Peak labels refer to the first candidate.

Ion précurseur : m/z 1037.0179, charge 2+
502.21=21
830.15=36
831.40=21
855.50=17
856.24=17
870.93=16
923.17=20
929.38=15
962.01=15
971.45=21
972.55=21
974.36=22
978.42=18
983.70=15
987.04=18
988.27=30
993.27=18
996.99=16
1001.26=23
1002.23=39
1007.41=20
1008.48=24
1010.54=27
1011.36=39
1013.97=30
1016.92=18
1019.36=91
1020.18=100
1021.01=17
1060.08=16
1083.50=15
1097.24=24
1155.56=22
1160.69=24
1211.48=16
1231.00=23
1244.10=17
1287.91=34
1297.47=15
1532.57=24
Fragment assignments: 502.21 = y_4, 830.15 = y_7, 929.38 = y_8, 1287.91 = y_11, 923.17 = y_16++, 1011.36 = b_9-H2O
Ranking:
  VEVDVDEQDDVSQILLEK (90%)
Modified residues: none
Chemical formula: C88H145N21O36
Calculated monoisotopic mass: 2072.0161 Da
Share of listed intensity explained: 16%
Cleavages seen: 5 of 17

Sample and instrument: Proteins were cut into peptides with trypsin. Note that fragmentation was by CID. Fragment m/z values are accurate only to about 0.5.